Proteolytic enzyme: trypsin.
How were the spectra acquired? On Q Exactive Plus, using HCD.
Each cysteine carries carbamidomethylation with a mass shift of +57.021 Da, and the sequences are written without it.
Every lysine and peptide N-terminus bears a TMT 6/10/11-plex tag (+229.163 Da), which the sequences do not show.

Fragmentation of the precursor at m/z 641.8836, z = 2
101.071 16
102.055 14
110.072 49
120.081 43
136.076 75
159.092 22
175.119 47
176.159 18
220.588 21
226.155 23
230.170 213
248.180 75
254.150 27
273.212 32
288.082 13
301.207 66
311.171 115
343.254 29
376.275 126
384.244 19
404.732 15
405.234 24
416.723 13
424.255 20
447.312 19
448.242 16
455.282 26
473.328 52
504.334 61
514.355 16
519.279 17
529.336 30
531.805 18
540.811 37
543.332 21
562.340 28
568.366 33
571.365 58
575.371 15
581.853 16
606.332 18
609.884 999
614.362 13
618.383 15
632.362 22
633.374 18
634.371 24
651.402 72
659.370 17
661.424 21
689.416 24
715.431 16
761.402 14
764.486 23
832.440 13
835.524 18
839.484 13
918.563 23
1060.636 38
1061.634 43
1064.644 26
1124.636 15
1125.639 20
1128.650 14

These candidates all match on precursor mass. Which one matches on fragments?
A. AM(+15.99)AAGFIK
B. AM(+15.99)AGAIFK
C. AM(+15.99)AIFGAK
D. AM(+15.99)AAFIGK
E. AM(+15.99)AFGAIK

Chosen: C (AM(+15.99)AIFGAK).

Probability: 99%
Ion assignments: 120.081 Imm-F, 230.170 tag ion, 273.212 a1, 301.207 b1, 376.275 y1, 384.244 b2-64, 447.312 y2, 448.242 b2, 455.282 b3-64, 504.334 y3, 519.279 b3, 568.366 b4-64, 609.884 p-64(2+), 632.362 b4, 633.374 p-17(2+), 634.371 y4-17, 651.402 y4, 715.431 b5-64, 764.486 y5, 835.524 y6, 918.563 y7-64